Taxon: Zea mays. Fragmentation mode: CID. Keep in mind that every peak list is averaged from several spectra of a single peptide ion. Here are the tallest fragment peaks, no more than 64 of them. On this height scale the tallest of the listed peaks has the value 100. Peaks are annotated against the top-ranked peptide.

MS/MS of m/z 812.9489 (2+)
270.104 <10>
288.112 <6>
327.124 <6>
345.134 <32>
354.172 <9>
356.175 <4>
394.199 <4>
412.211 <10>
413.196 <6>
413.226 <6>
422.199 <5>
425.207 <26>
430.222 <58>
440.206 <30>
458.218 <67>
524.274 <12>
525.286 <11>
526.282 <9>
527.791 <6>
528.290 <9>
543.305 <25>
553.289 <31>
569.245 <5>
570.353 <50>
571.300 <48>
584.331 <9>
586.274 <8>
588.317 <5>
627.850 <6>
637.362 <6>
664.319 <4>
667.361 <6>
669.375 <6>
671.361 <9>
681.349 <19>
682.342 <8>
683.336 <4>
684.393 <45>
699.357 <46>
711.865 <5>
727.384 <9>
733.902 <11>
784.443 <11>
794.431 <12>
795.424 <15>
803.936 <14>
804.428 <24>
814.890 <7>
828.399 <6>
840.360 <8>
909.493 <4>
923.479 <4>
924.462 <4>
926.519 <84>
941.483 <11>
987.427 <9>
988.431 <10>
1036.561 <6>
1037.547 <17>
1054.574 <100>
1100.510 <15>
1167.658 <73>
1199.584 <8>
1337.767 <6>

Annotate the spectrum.
570.35: y5, 684.39: y6, 926.52: y8, 1054.57: y9, 527.79: y9++, 1167.66: y10, 584.33: y10++, 1337.77: y12, 733.90: y13++, 288.11: b3, 345.13: b4, 458.22: b5, 571.30: b6, 699.36: b7, 941.48: b9, 909.49: y8-NH3, 1036.56: y9-H2O, 270.10: b3-H2O, 327.12: b4-H2O, 440.21: b5-H2O, 553.29: b6-H2O, 681.35: b7-H2O, 794.43: b8-H2O, 923.48: b9-H2O, 924.46: b9-NH3, 430.22: a5, 543.31: a6, 671.36: a7, 803.94: p-H2O++, 804.43: p-NH3++, 682.34: b7-H2O iso1, 683.34: b7-H2O iso2

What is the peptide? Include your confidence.
GTEGIIQIENPNLVK
ID confidence: firm

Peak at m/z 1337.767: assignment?
For m/z 1337.767, the assignment is y12: the last 12 residues (GIIQIENPNLVK), charge 1+.